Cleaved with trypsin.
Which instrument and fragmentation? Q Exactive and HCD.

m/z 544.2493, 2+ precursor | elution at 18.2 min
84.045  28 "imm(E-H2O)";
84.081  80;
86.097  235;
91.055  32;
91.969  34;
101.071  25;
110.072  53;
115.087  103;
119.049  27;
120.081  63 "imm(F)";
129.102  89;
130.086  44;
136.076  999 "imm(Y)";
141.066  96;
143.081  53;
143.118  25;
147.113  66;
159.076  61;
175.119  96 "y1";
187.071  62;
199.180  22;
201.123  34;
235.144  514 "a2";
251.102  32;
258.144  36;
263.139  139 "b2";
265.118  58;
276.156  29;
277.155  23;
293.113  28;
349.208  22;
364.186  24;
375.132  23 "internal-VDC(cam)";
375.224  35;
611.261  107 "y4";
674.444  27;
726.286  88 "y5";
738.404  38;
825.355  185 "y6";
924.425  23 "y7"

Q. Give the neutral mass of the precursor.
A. First m/z − 1.00728, then × 2: 1086.484 Da.

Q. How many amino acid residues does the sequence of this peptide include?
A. The peptide is 8 residues long.

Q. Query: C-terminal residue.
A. R = arginine.

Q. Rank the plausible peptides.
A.
#1 YVVDC(cam)FER [high]

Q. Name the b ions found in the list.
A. b2.

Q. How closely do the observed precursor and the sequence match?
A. The calculated value is m/z 544.2475, and the resulting error is +3.3 ppm.

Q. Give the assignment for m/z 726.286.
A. You are looking at y5 at m/z 726.286, which corresponds to the last 5 residues (DCFER), charge 1+.

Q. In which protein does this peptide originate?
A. Glycoside hydrolase family 1 protein (KSV97_04215, A0AAW4MXA8, Catenibacterium mitsuokai), residues 136 to 143; it is shared, with other genes numbering 1.